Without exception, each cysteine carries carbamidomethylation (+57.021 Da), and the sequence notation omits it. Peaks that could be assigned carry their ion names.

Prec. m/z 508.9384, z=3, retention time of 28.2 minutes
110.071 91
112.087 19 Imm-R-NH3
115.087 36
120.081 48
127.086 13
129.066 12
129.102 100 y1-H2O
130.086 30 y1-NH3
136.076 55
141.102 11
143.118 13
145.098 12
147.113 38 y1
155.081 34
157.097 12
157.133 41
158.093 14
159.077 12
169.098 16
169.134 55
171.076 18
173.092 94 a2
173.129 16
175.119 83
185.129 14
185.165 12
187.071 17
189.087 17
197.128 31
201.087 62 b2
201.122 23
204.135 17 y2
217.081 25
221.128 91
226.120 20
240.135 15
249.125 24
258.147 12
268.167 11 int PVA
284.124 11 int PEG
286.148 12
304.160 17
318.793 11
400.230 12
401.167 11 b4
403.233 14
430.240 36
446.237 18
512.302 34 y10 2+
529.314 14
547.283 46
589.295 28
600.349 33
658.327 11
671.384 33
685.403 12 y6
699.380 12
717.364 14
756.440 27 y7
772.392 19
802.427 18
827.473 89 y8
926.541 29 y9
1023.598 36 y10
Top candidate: AEEATPVAAVRPEGK
Confidence: 0.99
Not ruled out: nothing close
Modified residues: none
Monoisotopic mass: 1523.7944 Da
Explained intensity: 33%
Bonds covered: 9 of 14
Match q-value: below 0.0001
Source protein: Erythrocyte membrane protein band 4.1 like 3 (EPB41L3, A0A5F9DBM6)
Location: 525-539
Species: Oryctolagus cuniculus
Measured neutral mass: 1523.793 Da

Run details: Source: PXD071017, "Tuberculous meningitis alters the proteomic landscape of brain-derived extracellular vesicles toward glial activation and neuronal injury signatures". The sample was prepared from Oryctolagus cuniculus. Brain-derived extracellular vesicles were isolated from young rabbits with tuberculous meningitis (Mycobacterium tuberculosis infection) and from age-matched uninfected controls. Label-free proteomics compared the EV protein content between infected and uninfected animals, with 5 animals per group. Recorded for this sample: material: brain-derived extracellular vesicles. Proteins were proteolysed with trypsin. Acquisition was done on Orbitrap Exploris 240.